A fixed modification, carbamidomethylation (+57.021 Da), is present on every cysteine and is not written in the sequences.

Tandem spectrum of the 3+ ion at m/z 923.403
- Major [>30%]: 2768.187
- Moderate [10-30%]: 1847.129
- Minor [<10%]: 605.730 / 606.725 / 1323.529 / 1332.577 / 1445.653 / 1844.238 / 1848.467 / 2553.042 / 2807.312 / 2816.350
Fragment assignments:
- y12+, 1332.577
- y13+, 1445.653
- b9++, 605.730
- b10+, 1323.529
- parent+, 2768.187
Hits:
  M[+15.9949]DREETMDWILPSDYDHAEAEAK - outside chance
  MDREETM[+15.9949]DWILPSDYDHAEAEAK - outside chance
The doubt is over which residue is modified.

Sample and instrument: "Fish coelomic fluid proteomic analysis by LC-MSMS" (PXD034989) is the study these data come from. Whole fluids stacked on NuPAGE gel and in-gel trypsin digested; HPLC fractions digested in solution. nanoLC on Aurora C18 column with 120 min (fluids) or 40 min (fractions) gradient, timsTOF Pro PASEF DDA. Recorded for this sample: organism: Oncorhynchus mykiss. Digestion enzyme: trypsin. Instrument for these spectra: timsTOF Pro.